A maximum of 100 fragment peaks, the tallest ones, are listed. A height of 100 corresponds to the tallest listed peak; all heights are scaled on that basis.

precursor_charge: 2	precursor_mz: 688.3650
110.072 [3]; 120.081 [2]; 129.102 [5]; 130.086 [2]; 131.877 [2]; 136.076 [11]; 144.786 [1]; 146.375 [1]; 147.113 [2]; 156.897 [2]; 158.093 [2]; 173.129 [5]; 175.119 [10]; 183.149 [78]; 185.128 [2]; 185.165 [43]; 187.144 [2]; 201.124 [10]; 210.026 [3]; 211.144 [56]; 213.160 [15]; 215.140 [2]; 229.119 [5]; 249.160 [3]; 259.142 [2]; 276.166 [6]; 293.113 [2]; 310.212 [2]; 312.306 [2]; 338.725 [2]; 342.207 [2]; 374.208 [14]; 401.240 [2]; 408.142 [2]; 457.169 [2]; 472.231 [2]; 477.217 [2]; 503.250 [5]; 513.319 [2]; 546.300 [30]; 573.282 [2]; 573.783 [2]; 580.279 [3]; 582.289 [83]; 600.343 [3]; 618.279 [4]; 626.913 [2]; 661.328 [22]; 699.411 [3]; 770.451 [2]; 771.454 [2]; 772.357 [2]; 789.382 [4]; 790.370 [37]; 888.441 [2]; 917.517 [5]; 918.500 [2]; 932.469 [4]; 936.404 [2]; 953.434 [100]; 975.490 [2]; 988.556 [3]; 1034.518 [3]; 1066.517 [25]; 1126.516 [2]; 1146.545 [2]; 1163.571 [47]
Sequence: VIPLYEDGNVTR, confident
Theoretical neutral mass: 1374.7143 Da | Cleavages seen: 8 of 11 | Organism: Burkholderia thailandensis | Precursor neutral mass: 1374.715 Da | Order taken from the database: V1-I2, G8-V10
Peaks accounted for:
m/z 136.076: Y immonium
m/z 158.093: y_1-NH3
m/z 173.129: int(VT-CO)
m/z 175.119: y_1
m/z 183.149: int(IP-CO)
m/z 185.165: a_2
m/z 201.124: int(VT)
m/z 211.144: int(IP)
m/z 213.160: b_2
m/z 259.142: y_2-NH3
m/z 276.166: y_2
m/z 293.113: int(YE)
m/z 310.212: b_3
m/z 374.208: int(PLY)
m/z 408.142: int(YED)
m/z 477.217: y_8++
m/z 503.250: int(PLYE)
m/z 546.300: y_5
m/z 573.282: y_10-H2O++
m/z 573.783: y_10-H2O++ iso1
m/z 582.289: y_10++
m/z 618.279: int(PLYED)
m/z 661.328: y_6
m/z 772.357: y_7-H2O
m/z 790.370: y_7
m/z 936.404: y_8-NH3
m/z 953.434: y_8
m/z 1066.517: y_9
m/z 1146.545: y_10-NH3
m/z 1163.571: y_10

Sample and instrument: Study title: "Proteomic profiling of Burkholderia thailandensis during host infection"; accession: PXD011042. The study covers Homo sapiens and Burkholderia thailandensis. Recorded for this sample: extract: total lysate (input); fraction: gel band 9. Proteins were digested with trypsin. Acquisition was done on Q Exactive.